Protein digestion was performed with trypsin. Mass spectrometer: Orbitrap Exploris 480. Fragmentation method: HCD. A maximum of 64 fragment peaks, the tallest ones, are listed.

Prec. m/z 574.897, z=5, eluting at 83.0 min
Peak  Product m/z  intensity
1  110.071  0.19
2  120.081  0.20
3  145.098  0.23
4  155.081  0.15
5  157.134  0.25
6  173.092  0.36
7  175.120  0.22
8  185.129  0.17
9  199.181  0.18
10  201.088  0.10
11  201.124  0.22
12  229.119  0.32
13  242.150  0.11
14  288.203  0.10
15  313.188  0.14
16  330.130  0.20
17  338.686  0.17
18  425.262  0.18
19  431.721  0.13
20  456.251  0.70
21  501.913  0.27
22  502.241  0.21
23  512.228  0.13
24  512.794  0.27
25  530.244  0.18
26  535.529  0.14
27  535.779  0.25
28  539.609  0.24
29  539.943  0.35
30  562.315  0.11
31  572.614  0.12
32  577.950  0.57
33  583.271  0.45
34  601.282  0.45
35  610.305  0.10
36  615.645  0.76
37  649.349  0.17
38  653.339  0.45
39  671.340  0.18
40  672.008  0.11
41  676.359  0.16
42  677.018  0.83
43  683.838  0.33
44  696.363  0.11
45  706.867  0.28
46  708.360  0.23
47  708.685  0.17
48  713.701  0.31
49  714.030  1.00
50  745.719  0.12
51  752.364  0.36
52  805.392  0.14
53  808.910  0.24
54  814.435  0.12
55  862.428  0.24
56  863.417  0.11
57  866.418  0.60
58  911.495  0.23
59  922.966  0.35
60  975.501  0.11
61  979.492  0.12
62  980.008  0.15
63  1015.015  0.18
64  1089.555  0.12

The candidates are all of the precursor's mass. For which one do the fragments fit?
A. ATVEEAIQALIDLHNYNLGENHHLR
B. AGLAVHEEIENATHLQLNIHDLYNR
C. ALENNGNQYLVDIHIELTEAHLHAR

ATVEEAIQALIDLHNYNLGENHHLR, listed as A.

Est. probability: 99%
Fragment annotation: H immonium at 110.071; a2 at 145.098; b2-18 at 155.081; internal-AI-28 at 157.134; b2 at 173.092; y1 at 175.120; internal-AI at 185.129; internal-EA at 201.088; internal-TV at 201.124; internal-VE at 229.119; internal-IQ at 242.150; y2 at 288.203; internal-AIQ at 313.188; internal-EEA at 330.130; y5(2+) at 338.686; y3 at 425.262; y7(2+) at 431.721; y12(3+) at 501.913; b5-18 at 512.228; b5 at 530.244; y13(3+) at 539.609; y13(3+) 13C at 539.943; y4 at 562.315; y14(3+) at 577.950; b6-18 at 583.271; b6 at 601.282; y15(3+) at 615.645; y16(3+) at 653.339; y5 at 676.359; y17(3+) at 677.018; y11(2+) at 683.838; b7-18 at 696.363; y12(2+) at 752.364; y6 at 805.392; y13(2+) at 808.910; y7 at 862.428; y14(2+) at 866.418; y15(2+) at 922.966; y8 at 975.501; y16(2+) at 979.492; y17(2+) at 1015.015; y9 at 1089.555